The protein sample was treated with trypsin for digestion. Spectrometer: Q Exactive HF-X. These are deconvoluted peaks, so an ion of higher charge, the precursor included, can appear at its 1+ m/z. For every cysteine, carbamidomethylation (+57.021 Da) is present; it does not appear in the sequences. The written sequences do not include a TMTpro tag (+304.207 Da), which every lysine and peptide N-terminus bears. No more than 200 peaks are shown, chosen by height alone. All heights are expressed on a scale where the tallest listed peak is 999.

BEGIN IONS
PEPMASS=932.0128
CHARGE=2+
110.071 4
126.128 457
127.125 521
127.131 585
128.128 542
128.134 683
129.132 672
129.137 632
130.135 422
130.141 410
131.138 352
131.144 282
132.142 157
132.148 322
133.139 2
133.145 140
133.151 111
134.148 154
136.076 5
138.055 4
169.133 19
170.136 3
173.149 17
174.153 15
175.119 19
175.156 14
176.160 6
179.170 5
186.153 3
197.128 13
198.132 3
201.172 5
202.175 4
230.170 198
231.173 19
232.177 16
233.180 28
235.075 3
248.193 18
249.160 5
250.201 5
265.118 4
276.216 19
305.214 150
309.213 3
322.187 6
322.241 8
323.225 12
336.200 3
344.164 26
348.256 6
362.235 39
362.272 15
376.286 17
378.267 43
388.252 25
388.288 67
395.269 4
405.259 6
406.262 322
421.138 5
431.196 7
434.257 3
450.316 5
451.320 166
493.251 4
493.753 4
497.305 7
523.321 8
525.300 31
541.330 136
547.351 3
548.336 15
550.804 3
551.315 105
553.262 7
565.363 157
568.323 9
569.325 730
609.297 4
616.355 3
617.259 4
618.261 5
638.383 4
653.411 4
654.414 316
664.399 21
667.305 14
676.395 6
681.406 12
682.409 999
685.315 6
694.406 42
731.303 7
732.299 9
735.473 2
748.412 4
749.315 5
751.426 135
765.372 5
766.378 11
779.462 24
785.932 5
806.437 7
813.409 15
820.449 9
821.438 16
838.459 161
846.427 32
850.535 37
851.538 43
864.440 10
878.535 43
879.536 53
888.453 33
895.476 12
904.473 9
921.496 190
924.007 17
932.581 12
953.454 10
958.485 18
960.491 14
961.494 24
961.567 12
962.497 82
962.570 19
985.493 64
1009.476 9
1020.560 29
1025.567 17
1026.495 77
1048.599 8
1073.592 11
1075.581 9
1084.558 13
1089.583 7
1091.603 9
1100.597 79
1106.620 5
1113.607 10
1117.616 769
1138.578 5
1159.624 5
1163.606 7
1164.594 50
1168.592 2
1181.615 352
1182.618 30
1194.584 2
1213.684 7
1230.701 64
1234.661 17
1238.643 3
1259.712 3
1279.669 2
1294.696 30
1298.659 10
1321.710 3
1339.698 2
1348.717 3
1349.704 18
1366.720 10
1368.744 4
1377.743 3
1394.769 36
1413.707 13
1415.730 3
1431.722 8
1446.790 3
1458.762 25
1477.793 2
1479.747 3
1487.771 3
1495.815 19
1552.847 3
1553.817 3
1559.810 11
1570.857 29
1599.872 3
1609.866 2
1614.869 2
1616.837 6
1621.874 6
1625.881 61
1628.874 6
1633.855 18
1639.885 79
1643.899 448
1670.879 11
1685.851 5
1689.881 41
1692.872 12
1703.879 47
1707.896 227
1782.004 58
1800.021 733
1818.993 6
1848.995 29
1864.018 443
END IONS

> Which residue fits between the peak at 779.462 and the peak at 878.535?
Gap: 99.073 | Match: valine (V) | Residue mass: 99.068

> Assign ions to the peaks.
451.320 = y1 | 565.363 = y2 | 694.406 = y3 | 751.426 = y4 | 838.459 = y5 | 985.493 = y6 | 493.251 = y6^2 | 1084.558 = y7 | 1181.615 = y8 | 1294.696 = y9 | 406.262 = b1 | 569.325 = b2 | 682.409 = b3 | 779.462 = b4 | 878.535 = b5 | 1025.567 = b6 | 1298.659 = b9 | 547.351 = y2-18 | 548.336 = y2-17 | 676.395 = y3-18 | 820.449 = y5-18 | 821.438 = y5-17 | 921.496 = y6-64 | 1020.560 = y7-64 | 1117.616 = y8-64 | 1163.606 = y8-18 | 1164.594 = y8-17 | 1230.701 = y9-64 | 551.315 = b2-18 | 664.399 = b3-18 | 961.567 = b6-64 | 1048.599 = b7-64 | 1234.661 = b9-64 | 378.267 = a1 | 541.330 = a2 | 654.414 = a3 | 850.535 = a5 | 169.133 = internal PV-28 | 197.128 = internal PV | 235.075 = internal M(ox)S | 344.164 = internal PVM(ox) | 421.138 = internal M(ox)SGE | 431.196 = internal PVM(ox)S | 617.259 = internal PVM(ox)SGE | 136.076 = immonium Y | 305.214 = cleaved tag | 126.128 = reporter ion | 127.125 = reporter ion | 127.131 = reporter ion | 128.128 = reporter ion | 128.134 = reporter ion | 129.132 = reporter ion | 129.137 = reporter ion | 130.135 = reporter ion | 130.141 = reporter ion | 131.138 = reporter ion | 131.144 = reporter ion | 132.142 = reporter ion | 132.148 = reporter ion | 133.139 = reporter ion | 133.145 = reporter ion | 133.151 = reporter ion | 134.148 = reporter ion | 170.136 = internal PV-28 iso1 | 198.132 = internal PV iso1 | 493.753 = y6^2 iso1 | 1182.618 = y8 iso1

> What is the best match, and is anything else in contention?
TYIPVM(ox)SGENK - confident, 99%

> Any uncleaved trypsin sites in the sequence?
There are none.

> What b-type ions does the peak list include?
b1, b2, b3, b4, b5, b6 and b9.

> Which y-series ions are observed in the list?
y1, y2, y3, y4, y5, y6, y7, y8 and y9.